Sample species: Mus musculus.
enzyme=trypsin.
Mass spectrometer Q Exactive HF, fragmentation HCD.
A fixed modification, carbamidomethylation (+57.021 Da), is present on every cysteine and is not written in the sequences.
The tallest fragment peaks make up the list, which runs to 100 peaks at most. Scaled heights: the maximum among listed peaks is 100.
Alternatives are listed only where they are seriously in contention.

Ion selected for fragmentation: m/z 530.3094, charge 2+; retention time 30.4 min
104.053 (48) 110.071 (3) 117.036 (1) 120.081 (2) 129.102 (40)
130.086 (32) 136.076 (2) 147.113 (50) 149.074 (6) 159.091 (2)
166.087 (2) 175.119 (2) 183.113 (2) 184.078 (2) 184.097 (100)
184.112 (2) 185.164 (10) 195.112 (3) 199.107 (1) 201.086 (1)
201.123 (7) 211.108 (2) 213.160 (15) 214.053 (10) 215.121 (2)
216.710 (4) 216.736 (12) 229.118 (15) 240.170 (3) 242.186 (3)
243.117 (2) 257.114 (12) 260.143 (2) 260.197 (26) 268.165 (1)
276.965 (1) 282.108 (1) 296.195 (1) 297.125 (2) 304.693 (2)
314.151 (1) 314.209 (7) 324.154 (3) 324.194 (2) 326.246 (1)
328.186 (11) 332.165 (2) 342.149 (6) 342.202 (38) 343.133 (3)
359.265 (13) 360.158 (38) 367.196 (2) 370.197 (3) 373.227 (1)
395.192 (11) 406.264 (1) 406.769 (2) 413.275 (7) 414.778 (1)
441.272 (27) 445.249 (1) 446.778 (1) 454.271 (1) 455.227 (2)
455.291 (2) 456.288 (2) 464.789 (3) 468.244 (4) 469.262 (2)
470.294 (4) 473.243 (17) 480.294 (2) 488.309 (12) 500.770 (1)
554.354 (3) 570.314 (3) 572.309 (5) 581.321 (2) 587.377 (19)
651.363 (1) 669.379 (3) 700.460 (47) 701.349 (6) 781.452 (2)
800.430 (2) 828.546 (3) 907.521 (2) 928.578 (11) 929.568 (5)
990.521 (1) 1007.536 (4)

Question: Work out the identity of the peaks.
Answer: imm M at 104.053, y1-H2O at 129.102, y1-NH3 at 130.086, y1 at 147.113, internal LV-CO at 185.164, internal VE-CO at 201.123, internal VE-H2O at 211.108, internal LV at 213.160, internal VE at 229.118, y2-H2O at 242.186, y2 at 260.197, internal K[Succinyl]L-CO at 314.209, internal VEV at 328.186, a2 at 332.165, b2-H2O at 342.149, internal K[Succinyl]L at 342.202, b2-NH3 at 343.133, y3 at 359.265, b2 at 360.158, internal K[Succinyl]LV at 441.272, a3 at 445.249, b3-H2O at 455.227, y7²⁺ at 464.789, y4-H2O at 470.294, b3 at 473.243, y4 at 488.309, internal K[Succinyl]LVE at 570.314, b4 at 572.309, y5 at 587.377, y6 at 700.460, b5 at 701.349, y7 at 928.578

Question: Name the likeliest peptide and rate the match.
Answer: MK[Succinyl]LVEVIK
Confidence in the match: 0.90

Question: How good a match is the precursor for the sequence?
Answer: Theoretical m/z 530.3096; mass error -0.3 ppm.

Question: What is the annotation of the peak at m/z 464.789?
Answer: m/z 464.789 represents y7²⁺, namely the last 7 residues (KLVEVIK), charge 2+.